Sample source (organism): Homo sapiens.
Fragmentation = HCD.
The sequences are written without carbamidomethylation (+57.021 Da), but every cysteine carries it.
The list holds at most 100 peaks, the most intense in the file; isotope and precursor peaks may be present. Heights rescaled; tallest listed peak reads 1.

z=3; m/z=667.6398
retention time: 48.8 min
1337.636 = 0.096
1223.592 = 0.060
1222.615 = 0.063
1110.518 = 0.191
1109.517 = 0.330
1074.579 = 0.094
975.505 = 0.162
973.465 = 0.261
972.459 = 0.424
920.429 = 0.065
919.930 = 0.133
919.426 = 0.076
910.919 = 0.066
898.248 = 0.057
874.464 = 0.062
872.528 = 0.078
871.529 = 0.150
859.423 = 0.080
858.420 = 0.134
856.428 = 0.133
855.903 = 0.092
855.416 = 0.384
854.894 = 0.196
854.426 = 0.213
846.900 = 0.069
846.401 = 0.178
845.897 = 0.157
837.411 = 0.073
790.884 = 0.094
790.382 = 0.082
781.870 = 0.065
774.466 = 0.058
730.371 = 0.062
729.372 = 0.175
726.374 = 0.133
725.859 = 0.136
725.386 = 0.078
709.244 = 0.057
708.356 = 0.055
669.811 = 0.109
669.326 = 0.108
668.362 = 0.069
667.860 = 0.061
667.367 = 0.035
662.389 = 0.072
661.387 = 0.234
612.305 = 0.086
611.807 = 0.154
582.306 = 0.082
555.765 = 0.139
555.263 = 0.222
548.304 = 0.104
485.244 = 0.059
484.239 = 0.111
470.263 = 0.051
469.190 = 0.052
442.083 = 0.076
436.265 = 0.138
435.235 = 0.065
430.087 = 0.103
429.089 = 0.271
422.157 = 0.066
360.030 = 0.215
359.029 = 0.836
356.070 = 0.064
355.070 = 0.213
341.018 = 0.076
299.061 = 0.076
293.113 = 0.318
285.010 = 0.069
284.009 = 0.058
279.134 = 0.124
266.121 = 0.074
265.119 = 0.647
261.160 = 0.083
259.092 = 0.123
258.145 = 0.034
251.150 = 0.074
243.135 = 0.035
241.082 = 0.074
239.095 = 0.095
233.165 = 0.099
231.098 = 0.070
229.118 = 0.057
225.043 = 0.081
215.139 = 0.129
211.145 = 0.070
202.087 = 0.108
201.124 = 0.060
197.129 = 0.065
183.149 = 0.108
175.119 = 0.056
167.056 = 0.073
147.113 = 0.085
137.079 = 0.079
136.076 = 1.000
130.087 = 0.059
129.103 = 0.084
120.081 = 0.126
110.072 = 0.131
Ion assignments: H immonium 110.07 | F immonium 120.08 | Y immonium 136.08 | Y immonium isotope 137.08 | internal ID-CO 201.12 | internal EI-CO 215.14 | internal ID 229.12 | internal EE-CO 231.10 | internal EE-H2O 241.08 | internal EI 243.14 | internal IH 251.15 | internal EE 259.09 | a2 265.12 | a2 isotope 266.12 | y2 279.13 | b2 293.11 | b3 422.16 | y3 435.24 | y8++ 555.26 | y8++ isotope 555.77 | y4 582.31 | y9++ 611.81 | y9++ isotope 612.31 | y10++ 669.33 | y11++ 725.86 | y5 729.37 | y5 isotope 730.37 | y12-NH3++ 781.87 | y12++ 790.38 | y12++ isotope 790.88 | y13-H2O++ 845.90 | y13-NH3++ 846.40 | y13-NH3++ isotope 846.90 | y13++ 854.89 | y6 858.42 | y6 isotope 859.42 | y14-NH3++ 910.92 | y14++ 919.43 | y14++ isotope 919.93 | y14++ 2nd isotope 920.43 | y7 972.46 | y7 isotope 973.47 | y8 1109.52 | y8 isotope 1110.52 | y9 1222.62 | y10 1337.64
Possible identities:
#1 YEEEIDIHNEFFRPY: 99%
Formula: C93H125N21O29 | Precursor error: +1.2 ppm | Explained intensity: 54% | Bond coverage: 13 of 14 | Protein match: Polyphosphoinositide phosphatase (FIG4, Q92562) | Organism: Homo sapiens | Precursor neutral mass: 1999.898 Da